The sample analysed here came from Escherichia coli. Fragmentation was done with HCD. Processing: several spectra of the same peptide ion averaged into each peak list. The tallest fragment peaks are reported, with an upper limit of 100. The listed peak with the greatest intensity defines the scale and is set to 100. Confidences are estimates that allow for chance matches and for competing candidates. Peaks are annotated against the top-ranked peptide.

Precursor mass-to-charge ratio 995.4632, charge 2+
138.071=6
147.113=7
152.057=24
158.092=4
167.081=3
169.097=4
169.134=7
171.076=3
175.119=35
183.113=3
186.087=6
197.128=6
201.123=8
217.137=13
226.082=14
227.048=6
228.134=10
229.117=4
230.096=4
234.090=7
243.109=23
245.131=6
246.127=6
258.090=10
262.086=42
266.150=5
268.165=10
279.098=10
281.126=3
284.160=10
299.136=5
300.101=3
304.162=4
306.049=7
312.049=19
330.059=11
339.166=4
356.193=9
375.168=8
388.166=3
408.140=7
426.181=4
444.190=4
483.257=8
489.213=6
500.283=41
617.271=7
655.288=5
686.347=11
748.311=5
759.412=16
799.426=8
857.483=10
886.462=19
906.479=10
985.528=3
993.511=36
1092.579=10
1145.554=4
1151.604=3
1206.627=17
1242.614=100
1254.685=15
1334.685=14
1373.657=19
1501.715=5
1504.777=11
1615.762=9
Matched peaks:
m/z 175.119: y1 +R
m/z 304.162: y2 +E
m/z 500.283: y4 +PV
m/z 686.347: y6 +GE
m/z 799.426: y7 +L
m/z 886.462: y8 +S
m/z 985.528: y9 +V
m/z 1145.554: y10 +C[Carbamidomethyl]
m/z 1242.614: y11 +P
m/z 1373.657: y12 +M
m/z 1501.715: y13 +Q
m/z 1615.762: y14 +N
m/z 262.086: b2 +TC[Carbamidomethyl]
m/z 375.168: b3 +I
m/z 489.213: b4 +N
m/z 617.271: b5 +Q
m/z 748.311: b6 +M
m/z 158.092: y1-17
m/z 483.257: y4-17
m/z 234.090: a2
m/z 169.134: int PV-28
m/z 183.113: int SL-18
m/z 197.128: int PV
m/z 201.123: int SL
m/z 228.134: int IN
m/z 229.117: int VE
m/z 230.096: int PC[Carbamidomethyl]-28
m/z 243.109: int NQ
m/z 258.090: int PC[Carbamidomethyl]
m/z 356.193: int INQ
m/z 388.166: int C[Carbamidomethyl]IN
m/z 444.190: int PC[Carbamidomethyl]VS
Matches:
- TC[Carbamidomethyl]INQMPC[Carbamidomethyl]VSLGEPVER (confidence 99%)
Mods: carbamidomethylation on C2 and carbamidomethylation on C8; Chemical formula: C81H136N24O28S3; Monoisotopic mass: 1988.9118 Da; Matched intensity: 56%; Cleavages seen: 13 of 16; From protein: DNA-directed RNA polymerase subunit beta (rpoB, P0A8V2); Protein's organism: Escherichia coli; Residues whose order the peaks leave open: T1-C2, G12-E13, P14-V15